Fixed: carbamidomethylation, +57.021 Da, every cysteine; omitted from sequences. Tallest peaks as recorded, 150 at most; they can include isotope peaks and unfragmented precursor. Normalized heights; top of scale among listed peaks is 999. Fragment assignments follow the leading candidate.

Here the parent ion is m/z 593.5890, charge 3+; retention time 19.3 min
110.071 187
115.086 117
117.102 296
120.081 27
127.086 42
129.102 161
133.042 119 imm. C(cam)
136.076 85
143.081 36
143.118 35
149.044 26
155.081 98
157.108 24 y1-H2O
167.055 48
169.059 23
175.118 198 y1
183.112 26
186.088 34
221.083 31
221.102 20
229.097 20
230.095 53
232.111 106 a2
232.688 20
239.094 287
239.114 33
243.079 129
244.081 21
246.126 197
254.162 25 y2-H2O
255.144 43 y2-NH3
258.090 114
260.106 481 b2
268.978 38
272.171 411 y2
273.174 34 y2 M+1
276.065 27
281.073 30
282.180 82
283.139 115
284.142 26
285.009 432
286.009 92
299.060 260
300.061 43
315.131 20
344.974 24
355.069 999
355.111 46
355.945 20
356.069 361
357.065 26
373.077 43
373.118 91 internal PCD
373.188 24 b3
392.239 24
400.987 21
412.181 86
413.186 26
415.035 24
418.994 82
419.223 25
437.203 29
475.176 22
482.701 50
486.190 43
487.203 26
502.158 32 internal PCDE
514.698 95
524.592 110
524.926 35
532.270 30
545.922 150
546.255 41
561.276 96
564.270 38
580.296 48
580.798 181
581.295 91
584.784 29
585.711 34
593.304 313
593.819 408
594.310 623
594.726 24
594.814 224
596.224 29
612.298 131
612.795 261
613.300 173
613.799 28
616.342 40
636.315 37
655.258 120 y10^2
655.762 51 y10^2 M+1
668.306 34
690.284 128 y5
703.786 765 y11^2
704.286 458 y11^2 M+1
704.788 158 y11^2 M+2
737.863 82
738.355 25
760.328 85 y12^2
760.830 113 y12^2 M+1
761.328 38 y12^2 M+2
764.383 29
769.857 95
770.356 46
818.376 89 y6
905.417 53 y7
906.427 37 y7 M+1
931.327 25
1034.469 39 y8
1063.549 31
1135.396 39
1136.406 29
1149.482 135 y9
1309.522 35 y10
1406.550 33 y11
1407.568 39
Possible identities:
* VCLPCDESKCEEPR	high, 99%
Chemical formula: C70H115N21O27S3
Theoretical neutral mass: 1777.7433 Da
Mass error: +1.0 ppm
Bond coverage: 10 of 13
Protein match: Cysteine-rich motor neuron 1 protein (CRIM1, Q9NZV1)
Taxon: Homo sapiens
Precursor neutral mass: 1777.745 Da
Order not fixed by the main ion series: V1-C2, C10-E12

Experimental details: The sample derives from Homo sapiens. The sample: material: urine; clinical group: healthy; extract: protein fraction (ultrafiltration retentate, digested); fraction: fraction 6; method: LC-MS/MS, Q Exactive. Peptide fragmentation: HCD.